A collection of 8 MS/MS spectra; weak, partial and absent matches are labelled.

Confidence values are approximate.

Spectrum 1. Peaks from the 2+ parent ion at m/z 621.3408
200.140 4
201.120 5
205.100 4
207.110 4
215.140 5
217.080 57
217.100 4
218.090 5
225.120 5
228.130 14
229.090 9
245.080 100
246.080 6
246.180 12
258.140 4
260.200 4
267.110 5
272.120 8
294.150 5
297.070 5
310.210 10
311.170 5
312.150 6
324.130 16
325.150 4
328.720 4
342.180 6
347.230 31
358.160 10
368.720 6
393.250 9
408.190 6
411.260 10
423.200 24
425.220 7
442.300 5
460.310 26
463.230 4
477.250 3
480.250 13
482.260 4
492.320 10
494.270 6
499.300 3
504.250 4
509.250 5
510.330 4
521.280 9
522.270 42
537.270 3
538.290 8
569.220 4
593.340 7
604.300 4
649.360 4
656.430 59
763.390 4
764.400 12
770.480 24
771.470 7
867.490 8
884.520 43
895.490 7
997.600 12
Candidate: DEINNPVLTVK, probability 99%
PTMs: none
Precursor mass error: +0.6 ppm
Peaks accounted for:
200.140 4 none
201.120 5 none
205.100 4 none
207.110 4 none
215.140 5 internal LT
217.080 57 a_2
217.100 4 none
218.090 5 none
225.120 5 none
228.130 14 none
229.090 9 none
245.080 100 b_2
246.080 6 none
246.180 12 y_2
258.140 4 none
260.200 4 none
267.110 5 none
272.120 8 none
294.150 5 none
297.070 5 none
310.210 10 internal PVL
311.170 5 internal NPV
312.150 6 none
324.130 16 none
325.150 4 none
328.720 4 y_6^2
342.180 6 none
347.230 31 y_3
358.160 10 b_3
368.720 6 none
393.250 9 none
408.190 6 none
411.260 10 internal PVLT
423.200 24 none
425.220 7 none
442.300 5 y_4-H2O
460.310 26 y_4
463.230 4 none
477.250 3 none
480.250 13 none
482.260 4 none
492.320 10 none
494.270 6 none
499.300 3 y_9^2
504.250 4 none
509.250 5 none
510.330 4 internal PVLTV
521.280 9 none
522.270 42 none
537.270 3 none
538.290 8 none
569.220 4 b_5-NH3
593.340 7 none
604.300 4 none
649.360 4 none
656.430 59 y_6
763.390 4 none
764.400 12 none
770.480 24 y_7
771.470 7 none
867.490 8 y_8-NH3
884.520 43 y_8
895.490 7 none
997.600 12 y_9

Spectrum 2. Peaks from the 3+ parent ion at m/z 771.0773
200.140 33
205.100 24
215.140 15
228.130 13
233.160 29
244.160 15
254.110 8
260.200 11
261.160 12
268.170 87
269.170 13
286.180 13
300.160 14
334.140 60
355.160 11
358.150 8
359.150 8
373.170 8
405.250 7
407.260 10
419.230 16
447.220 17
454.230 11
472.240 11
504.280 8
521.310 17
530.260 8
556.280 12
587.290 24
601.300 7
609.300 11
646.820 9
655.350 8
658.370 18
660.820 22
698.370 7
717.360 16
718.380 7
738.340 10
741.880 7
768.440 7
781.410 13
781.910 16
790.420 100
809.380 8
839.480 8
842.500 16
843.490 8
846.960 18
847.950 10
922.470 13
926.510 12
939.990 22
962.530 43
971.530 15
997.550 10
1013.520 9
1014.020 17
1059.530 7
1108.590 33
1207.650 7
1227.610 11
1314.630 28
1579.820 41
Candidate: ATLFGEIPSSTVHEALHNFLK, probability 99%
PTMs: none
Precursor mass error: +4.0 ppm
Peaks accounted for:
200.140 33 none
205.100 24 none
215.140 15 internal TL
228.130 13 none
233.160 29 none
244.160 15 none
254.110 8 none
260.200 11 y_2
261.160 12 y_4^2
268.170 87 b_3-H2O
269.170 13 none
286.180 13 b_3
300.160 14 none
334.140 60 internal FGE
355.160 11 none
358.150 8 none
359.150 8 none
373.170 8 internal PSST
405.250 7 none
407.260 10 y_3
419.230 16 internal TLFG
447.220 17 none
454.230 11 none
472.240 11 internal PSSTV
504.280 8 y_4-NH3
521.310 17 y_4
530.260 8 none
556.280 12 none
587.290 24 none
601.300 7 b_6-H2O
609.300 11 internal PSSTVH
646.820 9 none
655.350 8 none
658.370 18 y_5
660.820 22 none
698.370 7 y_12^2
717.360 16 none
718.380 7 none
738.340 10 none
741.880 7 y_13^2
768.440 7 none
781.410 13 y_14-H2O^2
781.910 16 y_14-NH3^2
790.420 100 y_14^2
809.380 8 none
839.480 8 none
842.500 16 y_7
843.490 8 none
846.960 18 y_15^2
847.950 10 none
922.470 13 none
926.510 12 none
939.990 22 y_17^2
962.530 43 none
971.530 15 y_8
997.550 10 none
1013.520 9 y_18^2
1014.020 17 y_18^2 isotope
1059.530 7 none
1108.590 33 y_9
1207.650 7 y_10
1227.610 11 none
1314.630 28 none
1579.820 41 y_14

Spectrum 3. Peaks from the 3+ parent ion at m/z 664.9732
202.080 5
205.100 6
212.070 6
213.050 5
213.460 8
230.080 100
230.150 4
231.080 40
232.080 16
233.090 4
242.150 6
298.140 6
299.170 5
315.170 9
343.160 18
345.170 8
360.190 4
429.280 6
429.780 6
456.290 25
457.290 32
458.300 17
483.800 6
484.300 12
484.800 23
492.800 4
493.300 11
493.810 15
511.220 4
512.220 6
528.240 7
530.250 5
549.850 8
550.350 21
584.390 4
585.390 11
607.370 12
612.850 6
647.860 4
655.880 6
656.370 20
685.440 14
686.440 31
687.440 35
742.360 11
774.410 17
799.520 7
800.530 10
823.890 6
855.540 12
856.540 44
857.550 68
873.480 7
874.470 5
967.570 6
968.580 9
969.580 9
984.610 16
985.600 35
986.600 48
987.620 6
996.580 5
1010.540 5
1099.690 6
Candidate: MTNYGEEGTHVGSAAALER, probability 80%; anything else, probability 20%
Peaks accounted for:
202.080 5 none
205.100 6 a_2
212.070 6 none
213.050 5 none
213.460 8 none
230.080 100 none
230.150 4 none
231.080 40 none
232.080 16 none
233.090 4 none
242.150 6 none
298.140 6 none
299.170 5 none
315.170 9 none
343.160 18 none
345.170 8 none
360.190 4 none
429.280 6 none
429.780 6 none
456.290 25 none
457.290 32 none
458.300 17 none
483.800 6 none
484.300 12 none
484.800 23 none
492.800 4 none
493.300 11 none
493.810 15 none
511.220 4 none
512.220 6 none
528.240 7 none
530.250 5 none
549.850 8 none
550.350 21 none
584.390 4 none
585.390 11 none
607.370 12 none
612.850 6 none
647.860 4 none
655.880 6 none
656.370 20 none
685.440 14 none
686.440 31 none
687.440 35 none
742.360 11 y_15^2
774.410 17 y_8
799.520 7 none
800.530 10 none
823.890 6 y_16^2
855.540 12 none
856.540 44 none
857.550 68 none
873.480 7 y_9
874.470 5 none
967.570 6 none
968.580 9 none
969.580 9 none
984.610 16 none
985.600 35 none
986.600 48 none
987.620 6 none
996.580 5 none
1010.540 5 y_10
1099.690 6 none

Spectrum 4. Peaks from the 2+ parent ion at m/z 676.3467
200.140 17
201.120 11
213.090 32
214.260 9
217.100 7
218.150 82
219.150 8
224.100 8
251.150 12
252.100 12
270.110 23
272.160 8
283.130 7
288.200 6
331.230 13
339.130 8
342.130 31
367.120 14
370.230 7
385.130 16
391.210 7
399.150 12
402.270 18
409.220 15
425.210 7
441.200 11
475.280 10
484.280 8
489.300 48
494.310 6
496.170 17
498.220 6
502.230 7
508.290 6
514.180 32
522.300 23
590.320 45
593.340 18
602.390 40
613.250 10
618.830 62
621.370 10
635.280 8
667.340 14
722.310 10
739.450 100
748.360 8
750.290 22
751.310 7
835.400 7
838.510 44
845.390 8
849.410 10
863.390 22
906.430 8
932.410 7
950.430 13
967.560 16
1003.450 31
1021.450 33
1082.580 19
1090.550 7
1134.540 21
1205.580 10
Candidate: DGPDEVHLSAIAK, probability 99%
PTMs: none
Precursor mass error: +0.7 ppm
Protein match: Acyl-CoA dehydrogenase family member 11 (Acad11, B3DMA2)
Peaks accounted for:
200.140 17 y_2-H2O
201.120 11 y_2-NH3
213.090 32 none
214.260 9 none
217.100 7 none
218.150 82 y_2
219.150 8 none
224.100 8 none
251.150 12 internal HL
252.100 12 b_3-H2O
270.110 23 b_3
272.160 8 internal LSA
283.130 7 none
288.200 6 none
331.230 13 y_3
339.130 8 none
342.130 31 internal PDE
367.120 14 b_4-H2O
370.230 7 y_7^2
385.130 16 b_4
391.210 7 none
399.150 12 internal GPDE
402.270 18 y_4
409.220 15 internal HLSA
425.210 7 none
441.200 11 internal PDEV
475.280 10 y_9-H2O^2
484.280 8 y_9^2
489.300 48 y_5
494.310 6 none
496.170 17 b_5-H2O
498.220 6 none
502.230 7 b_10-H2O^2
508.290 6 none
514.180 32 b_5
522.300 23 none
590.320 45 y_11^2
593.340 18 none
602.390 40 y_6
613.250 10 b_6
618.830 62 y_12^2
621.370 10 none
635.280 8 none
667.340 14 prec-H2O^2
722.310 10 none
739.450 100 y_7
748.360 8 none
750.290 22 none
751.310 7 none
835.400 7 none
838.510 44 y_8
845.390 8 b_8-H2O
849.410 10 none
863.390 22 b_8
906.430 8 none
932.410 7 b_9-H2O
950.430 13 b_9
967.560 16 y_9
1003.450 31 b_10-H2O
1021.450 33 b_10
1082.580 19 y_10
1090.550 7 none
1134.540 21 b_11
1205.580 10 b_12

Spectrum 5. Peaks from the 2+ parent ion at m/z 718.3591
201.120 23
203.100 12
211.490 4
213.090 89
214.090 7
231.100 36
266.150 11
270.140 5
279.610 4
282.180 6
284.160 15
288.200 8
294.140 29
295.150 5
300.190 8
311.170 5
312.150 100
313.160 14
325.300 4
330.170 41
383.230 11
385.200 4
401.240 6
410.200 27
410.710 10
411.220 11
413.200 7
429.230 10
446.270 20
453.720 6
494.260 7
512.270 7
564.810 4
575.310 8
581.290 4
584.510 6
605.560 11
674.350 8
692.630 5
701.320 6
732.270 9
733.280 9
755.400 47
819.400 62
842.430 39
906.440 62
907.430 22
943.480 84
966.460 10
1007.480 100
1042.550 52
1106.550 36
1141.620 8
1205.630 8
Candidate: ETVVTSPM(+15.99)EGTIR, probability 95%; ETVVTSP(+15.99)MEGTIR, probability 5%
PTMs: oxidation on M8
Precursor mass error: +0.8 ppm
Protein match: Pyruvate carboxylase, mitochondrial (Pc, P52873)
Peaks accounted for for the first candidate:
201.120 23 none
203.100 12 a_2
211.490 4 none
213.090 89 b_2-H2O
214.090 7 none
231.100 36 b_2
266.150 11 none
270.140 5 none
279.610 4 none
282.180 6 internal TVV-H2O
284.160 15 none
288.200 8 y_2
294.140 29 none
295.150 5 none
300.190 8 internal TVV
311.170 5 none
312.150 100 b_3-H2O
313.160 14 none
325.300 4 none
330.170 41 b_3
383.230 11 none
385.200 4 none
401.240 6 a_4
410.200 27 y_7^2
410.710 10 none
411.220 11 b_4-H2O
413.200 7 none
429.230 10 b_4
446.270 20 y_4
453.720 6 y_8^2
494.260 7 none
512.270 7 b_5-H2O
564.810 4 none
575.310 8 y_5
581.290 4 none
584.510 6 none
605.560 11 none
674.350 8 none
692.630 5 none
701.320 6 none
732.270 9 none
733.280 9 none
755.400 47 y_7-CH4SO
819.400 62 y_7
842.430 39 y_8-CH4SO
906.440 62 y_8
907.430 22 none
943.480 84 y_9-CH4SO
966.460 10 none
1007.480 100 y_9
1042.550 52 y_10-CH4SO
1106.550 36 y_10
1141.620 8 y_11-CH4SO
1205.630 8 y_11

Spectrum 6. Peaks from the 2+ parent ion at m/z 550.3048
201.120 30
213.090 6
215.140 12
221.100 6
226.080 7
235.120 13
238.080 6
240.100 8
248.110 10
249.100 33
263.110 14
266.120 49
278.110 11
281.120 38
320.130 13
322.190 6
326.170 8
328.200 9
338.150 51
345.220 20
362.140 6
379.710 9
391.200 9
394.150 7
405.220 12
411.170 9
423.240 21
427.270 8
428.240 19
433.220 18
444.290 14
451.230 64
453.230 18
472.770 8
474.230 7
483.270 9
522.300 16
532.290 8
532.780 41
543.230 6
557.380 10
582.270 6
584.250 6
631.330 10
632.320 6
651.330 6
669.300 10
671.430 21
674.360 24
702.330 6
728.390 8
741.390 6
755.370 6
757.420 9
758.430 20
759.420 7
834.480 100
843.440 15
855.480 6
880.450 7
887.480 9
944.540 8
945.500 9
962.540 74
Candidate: HQYNIVGLR, probability 99%
PTMs: none
Precursor mass error: +1.5 ppm
Protein match: Methylcrotonoyl-CoA carboxylase subunit alpha, mitochondrial (Mccc1, Q5I0C3)
Peaks accounted for:
201.120 30 none
213.090 6 none
215.140 12 none
221.100 6 none
226.080 7 none
235.120 13 none
238.080 6 none
240.100 8 none
248.110 10 b_2-H2O
249.100 33 b_2-NH3
263.110 14 b_4-H2O^2
266.120 49 b_2
278.110 11 none
281.120 38 none
320.130 13 none
322.190 6 none
326.170 8 none
328.200 9 y_3-NH3
338.150 51 none
345.220 20 y_3
362.140 6 none
379.710 9 none
391.200 9 none
394.150 7 none
405.220 12 none
411.170 9 b_3-H2O
423.240 21 none
427.270 8 y_4-NH3
428.240 19 none
433.220 18 none
444.290 14 y_4
451.230 64 none
453.230 18 none
472.770 8 none
474.230 7 none
483.270 9 none
522.300 16 none
532.290 8 none
532.780 41 none
543.230 6 b_4
557.380 10 y_5
582.270 6 none
584.250 6 none
631.330 10 none
632.320 6 none
651.330 6 none
669.300 10 none
671.430 21 y_6
674.360 24 none
702.330 6 none
728.390 8 none
741.390 6 none
755.370 6 b_6
757.420 9 none
758.430 20 none
759.420 7 none
834.480 100 y_7
843.440 15 none
855.480 6 none
880.450 7 none
887.480 9 none
944.540 8 none
945.500 9 y_8-NH3
962.540 74 y_8

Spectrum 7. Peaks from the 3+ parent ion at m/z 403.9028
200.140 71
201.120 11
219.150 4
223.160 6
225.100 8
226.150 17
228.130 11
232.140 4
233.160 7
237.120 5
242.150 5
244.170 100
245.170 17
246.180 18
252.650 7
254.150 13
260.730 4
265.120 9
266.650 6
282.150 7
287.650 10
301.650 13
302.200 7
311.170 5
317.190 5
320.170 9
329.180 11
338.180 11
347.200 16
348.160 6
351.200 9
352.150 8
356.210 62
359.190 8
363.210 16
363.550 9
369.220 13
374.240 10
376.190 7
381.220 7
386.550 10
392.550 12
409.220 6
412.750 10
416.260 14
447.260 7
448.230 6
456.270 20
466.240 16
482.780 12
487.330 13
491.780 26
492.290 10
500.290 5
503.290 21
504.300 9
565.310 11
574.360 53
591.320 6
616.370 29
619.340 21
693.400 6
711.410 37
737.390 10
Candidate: NLASIHSLQVK, probability 99%
PTMs: none
Precursor mass error: -0.9 ppm
Protein match: Glycine N-acyltransferase (Glyat, Q5PQT3)
Peaks accounted for:
200.140 71 a_2
201.120 11 none
219.150 4 none
223.160 6 none
225.100 8 none
226.150 17 none
228.130 11 b_2
232.140 4 none
233.160 7 none
237.120 5 none
242.150 5 internal LQ
244.170 100 y_4^2
245.170 17 none
246.180 18 y_2
252.650 7 none
254.150 13 none
260.730 4 none
265.120 9 none
266.650 6 none
282.150 7 b_3-NH3
287.650 10 none
301.650 13 none
302.200 7 none
311.170 5 internal SLQ-H2O
317.190 5 none
320.170 9 internal SIH-H2O
329.180 11 internal SLQ
338.180 11 internal SIH
347.200 16 y_6-H2O^2
348.160 6 none
351.200 9 none
352.150 8 none
356.210 62 y_6^2
359.190 8 none
363.210 16 none
363.550 9 none
369.220 13 none
374.240 10 y_3
376.190 7 none
381.220 7 none
386.550 10 none
392.550 12 none
409.220 6 internal ASIH
412.750 10 y_7^2
416.260 14 none
447.260 7 y_8-H2O^2
448.230 6 none
456.270 20 y_8^2
466.240 16 internal HSLQ
482.780 12 y_9-H2O^2
487.330 13 y_4
491.780 26 y_9^2
492.290 10 none
500.290 5 none
503.290 21 none
504.300 9 none
565.310 11 none
574.360 53 y_5
591.320 6 none
616.370 29 none
619.340 21 none
693.400 6 y_6-H2O
711.410 37 y_6
737.390 10 none

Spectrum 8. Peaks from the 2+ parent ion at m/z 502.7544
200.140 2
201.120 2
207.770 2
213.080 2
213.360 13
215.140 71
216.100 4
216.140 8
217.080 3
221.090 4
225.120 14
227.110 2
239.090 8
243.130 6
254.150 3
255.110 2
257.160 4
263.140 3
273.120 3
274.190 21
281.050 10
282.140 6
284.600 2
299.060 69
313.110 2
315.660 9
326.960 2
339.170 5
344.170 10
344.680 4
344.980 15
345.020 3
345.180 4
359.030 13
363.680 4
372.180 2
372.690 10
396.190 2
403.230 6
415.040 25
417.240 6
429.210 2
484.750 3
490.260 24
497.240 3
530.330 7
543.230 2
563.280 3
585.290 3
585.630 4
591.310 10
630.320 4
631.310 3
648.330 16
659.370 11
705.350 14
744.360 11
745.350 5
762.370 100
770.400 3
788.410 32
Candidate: EIGGGTSEVR, probability 99%
PTMs: none
Precursor mass error: +0.8 ppm
Protein match: Isovaleryl-CoA dehydrogenase, mitochondrial (Ivd, P12007)
Peaks accounted for:
200.140 2 none
201.120 2 none
207.770 2 none
213.080 2 none
213.360 13 none
215.140 71 a_2
216.100 4 none
216.140 8 none
217.080 3 internal SE
221.090 4 none
225.120 14 b_2-H2O
227.110 2 none
239.090 8 none
243.130 6 b_2
254.150 3 none
255.110 2 none
257.160 4 y_2-NH3
263.140 3 none
273.120 3 internal GGGT
274.190 21 y_2
281.050 10 none
282.140 6 b_3-H2O
284.600 2 none
299.060 69 none
313.110 2 none
315.660 9 y_6-H2O^2
326.960 2 none
339.170 5 b_4-H2O
344.170 10 y_7-H2O^2
344.680 4 none
344.980 15 none
345.020 3 none
345.180 4 none
359.030 13 none
363.680 4 none
372.180 2 none
372.690 10 y_8-H2O^2
396.190 2 b_5-H2O
403.230 6 y_3
415.040 25 none
417.240 6 none
429.210 2 none
484.750 3 none
490.260 24 y_4
497.240 3 b_6-H2O
530.330 7 none
543.230 2 none
563.280 3 none
585.290 3 none
585.630 4 none
591.310 10 y_5
630.320 4 y_6-H2O
631.310 3 y_6-NH3
648.330 16 y_6
659.370 11 none
705.350 14 y_7
744.360 11 y_8-H2O
745.350 5 y_8-NH3
762.370 100 y_8
770.400 3 none
788.410 32 none

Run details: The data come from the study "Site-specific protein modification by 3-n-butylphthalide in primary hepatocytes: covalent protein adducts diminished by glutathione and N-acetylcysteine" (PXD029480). This sample is of Rattus norvegicus origin. Proteolysis was carried out with trypsin. Source instrument: Q Exactive HF-X.